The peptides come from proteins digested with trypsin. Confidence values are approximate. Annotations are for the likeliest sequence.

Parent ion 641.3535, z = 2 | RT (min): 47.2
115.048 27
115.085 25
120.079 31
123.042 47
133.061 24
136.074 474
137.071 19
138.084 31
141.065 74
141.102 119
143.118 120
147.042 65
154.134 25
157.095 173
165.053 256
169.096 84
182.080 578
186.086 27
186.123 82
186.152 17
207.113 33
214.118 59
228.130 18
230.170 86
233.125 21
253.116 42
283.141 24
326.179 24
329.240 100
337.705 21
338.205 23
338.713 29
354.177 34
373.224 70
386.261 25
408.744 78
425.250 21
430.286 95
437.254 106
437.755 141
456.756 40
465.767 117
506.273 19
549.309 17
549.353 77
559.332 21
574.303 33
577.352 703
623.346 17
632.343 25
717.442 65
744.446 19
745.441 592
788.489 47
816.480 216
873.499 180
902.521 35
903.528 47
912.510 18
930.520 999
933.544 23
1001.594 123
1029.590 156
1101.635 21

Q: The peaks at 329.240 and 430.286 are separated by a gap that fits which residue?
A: Delta = 101.046; match: threonine (T) (residue mass 101.048).

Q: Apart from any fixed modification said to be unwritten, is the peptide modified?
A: Yes. Present: a TMT 6/10/11-plex tag on the N-terminus.

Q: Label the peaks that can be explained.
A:
115.048 → internal GG
120.079 → imm(F)
136.074 → imm(Y)
141.102 → internal PA-CO
157.095 → internal GV
169.096 → internal PA
182.080 → y1
186.086 → internal AGG
214.118 → internal GGV
230.170 → intact tag
253.116 → y2
329.240 → b1
354.177 → internal PAAGG
430.286 → b2
549.353 → a3
577.352 → b3
632.343 → precursor-H2O++
717.442 → a5
745.441 → b5
816.480 → b6
873.499 → b7
902.521 → a8
912.510 → b8-H2O
930.520 → b8
1001.594 → a9
1029.590 → b9

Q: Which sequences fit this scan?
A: {"(+229.16)-VTFPAAGGVAY": 0.99}

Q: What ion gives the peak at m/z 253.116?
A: Ion y2 is the peak at m/z 253.116: the last 2 residues (AY), charge 1+.

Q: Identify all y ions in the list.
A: y1 and y2.

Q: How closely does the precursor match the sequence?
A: The m/z calculates to 641.3557, so the error is -3.4 ppm.